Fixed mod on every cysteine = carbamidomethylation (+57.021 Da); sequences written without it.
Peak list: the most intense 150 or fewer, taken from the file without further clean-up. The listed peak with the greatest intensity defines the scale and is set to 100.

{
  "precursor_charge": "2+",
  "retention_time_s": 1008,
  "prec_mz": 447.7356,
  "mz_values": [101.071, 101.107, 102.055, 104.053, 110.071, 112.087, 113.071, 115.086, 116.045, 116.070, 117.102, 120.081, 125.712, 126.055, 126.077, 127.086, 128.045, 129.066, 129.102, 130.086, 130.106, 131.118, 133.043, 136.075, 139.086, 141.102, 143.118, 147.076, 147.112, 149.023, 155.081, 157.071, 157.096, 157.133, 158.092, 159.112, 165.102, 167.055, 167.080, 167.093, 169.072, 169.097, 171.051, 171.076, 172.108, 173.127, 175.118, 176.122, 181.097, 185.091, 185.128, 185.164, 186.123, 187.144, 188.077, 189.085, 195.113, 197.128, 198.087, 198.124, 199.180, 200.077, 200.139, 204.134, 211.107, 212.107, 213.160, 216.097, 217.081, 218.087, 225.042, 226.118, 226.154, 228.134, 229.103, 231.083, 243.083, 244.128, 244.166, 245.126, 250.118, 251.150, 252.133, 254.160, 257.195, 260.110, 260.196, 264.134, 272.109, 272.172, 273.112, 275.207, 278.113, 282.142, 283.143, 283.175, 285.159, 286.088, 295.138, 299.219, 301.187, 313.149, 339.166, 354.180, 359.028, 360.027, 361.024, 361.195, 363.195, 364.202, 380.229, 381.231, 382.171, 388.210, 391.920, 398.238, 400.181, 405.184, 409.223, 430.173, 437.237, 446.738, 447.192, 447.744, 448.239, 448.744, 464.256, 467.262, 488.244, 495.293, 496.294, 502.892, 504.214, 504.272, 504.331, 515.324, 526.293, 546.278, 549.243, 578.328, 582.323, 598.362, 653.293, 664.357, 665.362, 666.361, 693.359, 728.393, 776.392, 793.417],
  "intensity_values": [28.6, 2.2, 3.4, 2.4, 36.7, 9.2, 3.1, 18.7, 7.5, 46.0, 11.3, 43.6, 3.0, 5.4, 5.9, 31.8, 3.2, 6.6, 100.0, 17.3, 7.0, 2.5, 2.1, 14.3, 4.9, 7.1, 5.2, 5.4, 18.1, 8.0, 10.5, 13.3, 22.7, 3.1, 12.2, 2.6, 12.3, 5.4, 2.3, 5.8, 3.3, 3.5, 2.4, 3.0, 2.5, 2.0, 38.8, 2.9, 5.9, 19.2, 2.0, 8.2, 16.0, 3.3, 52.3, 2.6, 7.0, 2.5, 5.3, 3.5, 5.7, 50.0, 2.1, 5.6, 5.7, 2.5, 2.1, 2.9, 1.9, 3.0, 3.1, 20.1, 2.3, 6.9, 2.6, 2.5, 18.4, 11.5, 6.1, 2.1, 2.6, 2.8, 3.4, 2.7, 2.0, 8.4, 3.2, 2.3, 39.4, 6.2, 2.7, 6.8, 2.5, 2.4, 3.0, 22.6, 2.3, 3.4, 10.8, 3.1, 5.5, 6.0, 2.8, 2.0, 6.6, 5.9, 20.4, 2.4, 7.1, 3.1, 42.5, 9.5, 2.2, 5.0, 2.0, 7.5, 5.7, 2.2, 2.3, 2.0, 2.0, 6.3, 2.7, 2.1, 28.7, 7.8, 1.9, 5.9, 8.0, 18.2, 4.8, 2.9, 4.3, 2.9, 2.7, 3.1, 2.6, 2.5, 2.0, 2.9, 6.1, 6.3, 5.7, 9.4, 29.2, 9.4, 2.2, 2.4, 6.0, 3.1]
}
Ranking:
1. AGVDGPPGPK - 90%
Modified residues: none; Theoretical neutral mass: 893.4607 Da; Bond coverage: 7 of 9; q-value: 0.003; Protein match: Collagen alpha-1(XI) chain (COL11A1, P12107); Protein positions: 669-678; Taxon: Homo sapiens; Cleavage: one end was not made by the enzyme; Stretches of unproven order: A1-G2, D4-G5
What each peak is:
y1 +K: 147.112
y2 +P: 244.166
y3 +G: 301.187
y4 +P: 398.238
y5 +P: 495.293
b2 +AG: 129.066
b3 +V: 228.134
b5 +DG: 400.181
y1-H2O: 129.102
y1-NH3: 130.086
y2-H2O: 226.154
y3-H2O: 283.175
y4-H2O: 380.229
b5-H2O: 382.171
a2: 101.071
a3: 200.139
imm K: 101.107
y1-H2O 13C: 130.106
y4-H2O 13C: 381.231
y5 13C: 496.294

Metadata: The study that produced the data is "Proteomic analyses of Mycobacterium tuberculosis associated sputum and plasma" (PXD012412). The study's record names Mycobacterium tuberculosis and Homo sapiens. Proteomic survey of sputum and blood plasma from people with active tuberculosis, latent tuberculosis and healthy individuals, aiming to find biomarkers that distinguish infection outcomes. Recorded for this sample: extract: FASP tryptic digest. Enzyme: trypsin. Mass spectrometer: Q Exactive. Fragmentation method: HCD.